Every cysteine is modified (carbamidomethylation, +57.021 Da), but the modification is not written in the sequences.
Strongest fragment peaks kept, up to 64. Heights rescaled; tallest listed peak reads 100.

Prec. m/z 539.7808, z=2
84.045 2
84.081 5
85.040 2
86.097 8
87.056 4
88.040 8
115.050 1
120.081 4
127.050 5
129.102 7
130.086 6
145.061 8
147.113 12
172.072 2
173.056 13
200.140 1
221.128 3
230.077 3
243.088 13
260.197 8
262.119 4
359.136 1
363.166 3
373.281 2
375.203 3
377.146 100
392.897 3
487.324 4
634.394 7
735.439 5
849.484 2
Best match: DGGNTFNILK 99%
Mods: none | Chemical formula: C47H75N13O16 | Mass error: +1.5 ppm | Bonds covered: 8 of 9 | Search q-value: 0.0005 | Cleavage: one end was not made by the enzyme | Order not shown by the fragments: D1-G2
Ion assignments: 84.081 (Imm-K-NH3); 86.097 (Imm-L/I); 87.056 (Imm-N); 88.040 (a1); 120.081 (Imm-F); 129.102 (y1-H2O); 130.086 (y1-NH3); 145.061 (a2); 147.113 (y1); 173.056 (b2); 230.077 (b3); 260.197 (y2); 363.166 (NTF internal); 373.281 (y3); 375.203 (FNI internal); 487.324 (y4); 634.394 (y5); 735.439 (y6); 849.484 (y7)

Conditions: organism=Rattus norvegicus. Sample details: method: nanoLC-MS/MS, data-dependent acquisition, label-free. Protease: trypsin.